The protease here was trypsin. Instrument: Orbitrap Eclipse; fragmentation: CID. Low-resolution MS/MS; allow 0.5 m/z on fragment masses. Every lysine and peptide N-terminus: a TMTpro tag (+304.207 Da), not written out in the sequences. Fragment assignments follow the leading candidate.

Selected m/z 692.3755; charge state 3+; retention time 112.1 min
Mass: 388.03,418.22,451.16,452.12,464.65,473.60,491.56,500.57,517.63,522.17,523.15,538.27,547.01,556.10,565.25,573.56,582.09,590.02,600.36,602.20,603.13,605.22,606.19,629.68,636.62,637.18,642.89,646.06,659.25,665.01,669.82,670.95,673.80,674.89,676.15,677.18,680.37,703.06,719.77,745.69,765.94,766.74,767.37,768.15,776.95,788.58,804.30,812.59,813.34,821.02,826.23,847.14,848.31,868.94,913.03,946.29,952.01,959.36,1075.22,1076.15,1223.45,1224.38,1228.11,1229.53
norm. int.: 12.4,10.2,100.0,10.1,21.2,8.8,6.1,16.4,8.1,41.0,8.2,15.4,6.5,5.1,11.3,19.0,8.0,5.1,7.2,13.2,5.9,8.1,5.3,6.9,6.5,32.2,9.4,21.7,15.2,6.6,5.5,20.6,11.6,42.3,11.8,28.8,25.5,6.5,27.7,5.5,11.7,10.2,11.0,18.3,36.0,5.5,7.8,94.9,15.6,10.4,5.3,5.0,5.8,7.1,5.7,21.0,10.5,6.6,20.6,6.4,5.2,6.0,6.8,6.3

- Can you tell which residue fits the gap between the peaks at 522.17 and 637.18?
  The gap equals 115.01 and corresponds to aspartate (D), which has a residue mass of 115.03.

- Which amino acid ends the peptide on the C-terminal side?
  Lysine (K)

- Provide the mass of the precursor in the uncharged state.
  2074.105 Da. Working: subtract the proton mass 1.00728 from the m/z, then multiply by 3.

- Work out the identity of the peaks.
  - b1, 418.22
- y1, 451.16
- y1 isotope, 452.12
- b7-H2O++, 464.65
- b7++, 473.60
- y6++, 500.57
- y2, 522.17
- y2 isotope, 523.15
- b8++, 538.27
- y7-H2O++, 556.10
- y7++, 565.25
- b9++, 582.09
- b3, 602.20
- b3 isotope, 603.13
- y3, 637.18
- b11++, 719.77
- b12-H2O++, 768.15
- b12++, 776.95
- b13++, 812.59
- b7, 946.29

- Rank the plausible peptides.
  IAITGSVESM(ox)EDAK
Certainty: 0.99